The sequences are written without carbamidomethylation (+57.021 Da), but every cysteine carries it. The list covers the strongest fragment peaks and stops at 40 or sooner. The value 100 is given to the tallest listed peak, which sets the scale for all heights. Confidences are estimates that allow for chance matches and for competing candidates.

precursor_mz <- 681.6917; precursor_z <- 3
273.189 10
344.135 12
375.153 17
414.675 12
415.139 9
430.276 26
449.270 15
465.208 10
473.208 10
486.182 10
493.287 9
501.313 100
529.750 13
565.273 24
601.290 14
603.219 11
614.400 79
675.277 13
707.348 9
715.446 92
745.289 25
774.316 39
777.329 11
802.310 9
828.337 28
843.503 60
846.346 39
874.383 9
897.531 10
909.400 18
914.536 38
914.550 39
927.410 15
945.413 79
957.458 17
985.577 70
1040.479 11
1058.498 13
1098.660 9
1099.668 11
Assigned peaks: {"y4": 430.276, "y5": 501.313, "y6": 614.400, "y7": 715.446, "y8": 843.503, "y9": 914.536, "y10": 985.577, "y10++": 493.287, "y11": 1098.660, "b4": 375.153, "b9": 846.346, "b10": 945.413, "b11": 1058.498, "b5-H2O": 486.182, "b9-H2O": 828.337, "b10-H2O": 927.410, "b11-H2O": 1040.479, "y11 iso1": 1099.668}
Peptide call: TASDEAEAAVLAAQTLALAAR 0.99
Formula: C86H147N25O32 | Precursor neutral mass: 2042.053 Da | Stretches of unproven order: T1-D4, E5-A9, L18-R21

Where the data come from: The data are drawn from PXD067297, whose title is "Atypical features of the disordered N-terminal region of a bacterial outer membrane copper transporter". The material is from Caulobacter vibrioides NA1000. Sample details: strain: NA1000; medium: PYE. For digestion, trypsin was used. For these measurements the instrument was timsTOF Pro.